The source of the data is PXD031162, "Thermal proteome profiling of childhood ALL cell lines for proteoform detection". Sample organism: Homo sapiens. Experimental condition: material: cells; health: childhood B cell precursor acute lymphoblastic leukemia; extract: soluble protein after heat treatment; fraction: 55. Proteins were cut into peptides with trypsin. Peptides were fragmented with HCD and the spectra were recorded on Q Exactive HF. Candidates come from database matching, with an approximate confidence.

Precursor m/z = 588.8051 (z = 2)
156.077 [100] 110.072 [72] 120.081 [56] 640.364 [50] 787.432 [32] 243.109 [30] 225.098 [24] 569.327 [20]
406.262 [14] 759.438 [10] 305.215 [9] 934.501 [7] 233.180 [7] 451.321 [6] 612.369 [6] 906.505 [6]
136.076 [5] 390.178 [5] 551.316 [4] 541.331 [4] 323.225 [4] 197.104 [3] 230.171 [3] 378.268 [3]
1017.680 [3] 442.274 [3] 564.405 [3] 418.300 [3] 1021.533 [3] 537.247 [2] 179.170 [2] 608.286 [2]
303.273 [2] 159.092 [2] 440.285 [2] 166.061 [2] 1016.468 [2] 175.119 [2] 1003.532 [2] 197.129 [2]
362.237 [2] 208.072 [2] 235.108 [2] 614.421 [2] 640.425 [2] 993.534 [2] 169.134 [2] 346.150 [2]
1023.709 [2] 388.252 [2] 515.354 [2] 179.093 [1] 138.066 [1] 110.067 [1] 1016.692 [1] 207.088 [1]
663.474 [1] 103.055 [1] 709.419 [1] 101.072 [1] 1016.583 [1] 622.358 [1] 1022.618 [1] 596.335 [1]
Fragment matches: 110.072 (imm(H)), 120.081 (imm(F)), 136.076 (imm(Y)), 138.066 (y1-18), 156.077 (y1), 225.098 (y2-18), 235.108 (internal YA), 243.109 (y2), 305.215 (intact tag), 378.268 (a1), 390.178 (y3), 406.262 (b1), 537.247 (y4), 541.331 (a2), 551.316 (b2-18), 569.327 (b2), 608.286 (y5), 612.369 (a3), 622.358 (b3-18), 640.364 (b3), 759.438 (a4), 787.432 (b4), 906.505 (a5), 934.501 (b5), 993.534 (a6), 1003.532 (b6-18), 1021.533 (b6)
Rank 1: [TMTpro]-TYAFFSH, probability 99%
Chemical formula: C51[13C]7H78N10[15N]2O14
Theoretical neutral mass: 1175.5936 Da
Explained intensity: 86%
Species: Homo sapiens
Measured neutral mass: 1175.596 Da